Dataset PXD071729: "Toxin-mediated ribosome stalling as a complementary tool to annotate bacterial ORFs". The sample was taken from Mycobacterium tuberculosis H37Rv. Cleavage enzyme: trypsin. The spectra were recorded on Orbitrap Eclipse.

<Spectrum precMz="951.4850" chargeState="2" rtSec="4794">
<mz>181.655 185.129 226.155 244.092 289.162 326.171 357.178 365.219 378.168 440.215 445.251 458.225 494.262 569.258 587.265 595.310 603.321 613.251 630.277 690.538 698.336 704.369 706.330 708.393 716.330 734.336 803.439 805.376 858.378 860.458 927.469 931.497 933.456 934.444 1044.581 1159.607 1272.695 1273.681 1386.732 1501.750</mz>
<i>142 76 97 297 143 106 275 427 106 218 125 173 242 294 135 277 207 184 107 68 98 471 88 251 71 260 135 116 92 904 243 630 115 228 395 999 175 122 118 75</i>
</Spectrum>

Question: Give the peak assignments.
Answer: b(2)+ at 185.13, y(3)+ at 289.16, int(DLAG) at 357.18, y(5)+ at 445.25, y(7)+ at 603.32, b(6)-NH3+ at 613.25, b(6)+ at 630.28, y(8)+ at 704.37, y(9)+ at 803.44, b(8)+ at 858.38, y(10)+ at 860.46, y(11)+ at 931.50, y(12)+ at 1044.58, y(13)+ at 1159.61, y(14)+ at 1272.70, y(15)+ at 1386.73, y(16)+ at 1501.75

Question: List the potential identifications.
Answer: LASEN(+0.98)NIDLAGVTGTGVGGR
Conf.: strong
Not ruled out: LASENN(+0.98)IDLAGVTGTGVGGR - very weak

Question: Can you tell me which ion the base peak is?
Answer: The peak at m/z 1159.607 is y(13)+: the last 13 residues (DLAGVTGTGVGGR), charge 1+.

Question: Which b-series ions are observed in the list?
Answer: b2, b6 and b8.

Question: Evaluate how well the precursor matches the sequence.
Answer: By calculation the m/z is 951.4818, which means an error of +3.4 ppm.

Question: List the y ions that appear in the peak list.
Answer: y3, y5, y7, y8, y9, y10, y11, y12, y13, y14, y15 and y16.